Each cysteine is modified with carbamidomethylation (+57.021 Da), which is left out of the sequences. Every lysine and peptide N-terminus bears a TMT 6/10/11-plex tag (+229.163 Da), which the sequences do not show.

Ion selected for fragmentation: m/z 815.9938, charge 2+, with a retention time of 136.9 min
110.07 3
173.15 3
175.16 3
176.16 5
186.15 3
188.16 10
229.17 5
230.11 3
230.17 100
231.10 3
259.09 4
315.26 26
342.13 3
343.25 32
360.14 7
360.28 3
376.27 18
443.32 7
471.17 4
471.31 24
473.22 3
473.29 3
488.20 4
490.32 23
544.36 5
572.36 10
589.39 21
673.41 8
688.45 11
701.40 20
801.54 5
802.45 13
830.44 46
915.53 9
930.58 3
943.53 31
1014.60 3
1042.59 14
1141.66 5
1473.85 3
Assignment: LQTEELVVNK
Estimated probability: 0.99
Also possible: -
Molecular formula: C67[13C]8H129N15[15N]2O22 | Error: +1.4 ppm | Taxon: Homo sapiens | Neutral mass: 1629.973 Da | Cleavage: one end was not made by the enzyme
Annotated peaks: 376.27 is y1 +K, 490.32 is y2 +N, 589.39 is y3 +V, 688.45 is y4 +V, 801.54 is y5 +L, 930.58 is y6 +E, 343.25 is b1 +L, 471.31 is b2 +Q, 572.36 is b3 +T, 701.40 is b4 +E, 830.44 is b5 +E, 943.53 is b6 +L, 1042.59 is b7 +V, 1141.66 is b8 +V, 473.29 is y2-NH3, 315.26 is a1, 443.32 is a2, 544.36 is a3, 673.41 is a4, 802.45 is a5, 915.53 is a6, 1014.60 is a7, 230.11 is internal-QT, 231.10 is internal-TE, 259.09 is internal-EE, 342.13 is internal-TEE-H2O, 360.14 is internal-TEE, 473.22 is internal-TEEL, 488.20 is internal-QTEE, 230.17 is tag ion

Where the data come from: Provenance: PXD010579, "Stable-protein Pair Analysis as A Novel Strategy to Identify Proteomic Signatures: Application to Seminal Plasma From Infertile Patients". The sample analysed here came from Homo sapiens. Recorded for this sample: material: seminal plasma. For digestion, trypsin was used. Tandem mass spectra were obtained on LTQ Orbitrap Velos by means of HCD fragmentation.